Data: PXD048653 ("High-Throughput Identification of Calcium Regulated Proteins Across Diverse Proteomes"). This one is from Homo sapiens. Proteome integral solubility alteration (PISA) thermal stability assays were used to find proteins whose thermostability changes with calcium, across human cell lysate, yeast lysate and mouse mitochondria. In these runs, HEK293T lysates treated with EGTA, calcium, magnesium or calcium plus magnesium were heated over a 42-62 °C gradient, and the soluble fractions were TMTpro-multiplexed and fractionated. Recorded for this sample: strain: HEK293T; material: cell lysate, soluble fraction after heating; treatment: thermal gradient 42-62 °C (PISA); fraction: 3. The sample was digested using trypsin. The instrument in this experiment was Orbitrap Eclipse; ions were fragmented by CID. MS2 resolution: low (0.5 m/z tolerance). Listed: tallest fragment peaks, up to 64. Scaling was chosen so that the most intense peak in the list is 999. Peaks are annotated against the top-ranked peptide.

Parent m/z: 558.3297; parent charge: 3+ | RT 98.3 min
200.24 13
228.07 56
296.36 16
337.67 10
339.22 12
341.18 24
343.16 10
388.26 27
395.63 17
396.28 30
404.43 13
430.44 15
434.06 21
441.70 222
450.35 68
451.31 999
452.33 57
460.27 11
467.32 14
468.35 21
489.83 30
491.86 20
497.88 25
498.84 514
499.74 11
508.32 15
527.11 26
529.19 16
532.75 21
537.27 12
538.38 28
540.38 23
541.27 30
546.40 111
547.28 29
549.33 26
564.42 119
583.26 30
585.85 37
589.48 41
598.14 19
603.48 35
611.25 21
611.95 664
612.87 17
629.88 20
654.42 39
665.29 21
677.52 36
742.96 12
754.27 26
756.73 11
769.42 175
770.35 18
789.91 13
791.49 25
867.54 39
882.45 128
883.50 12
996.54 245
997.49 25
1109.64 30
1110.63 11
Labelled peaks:
451.31,y1
564.42,y2
677.52,y3
791.49,y4
396.28,y4++
468.35,b1
583.26,b2
654.42,b3
769.42,b4
882.45,b5
441.70,b5++
996.54,b6
498.84,b6++
1109.64,b7
611.95,b8++
489.83,b6-H2O++
452.33,y1 M+1
770.35,b4 M+1
883.50,b5 M+1
997.49,b6 M+1
1110.63,b7 M+1
Suggested sequence: (+304.21)-YDADINLLK(+304.21)
Confidence in the match: firm
Mods: a TMTpro tag on the N-terminus and a TMTpro tag on K9
Monoisotopic mass: 1671.9693 Da
Mass error: -1.2 ppm
Explained intensity: 77%
Cleavages seen: 8 of 8
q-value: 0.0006
Protein match: Centrosomal protein of 112 kDa (CEP112, Q8N8E3)
Protein's organism: Homo sapiens
Neutral mass: 1671.967 Da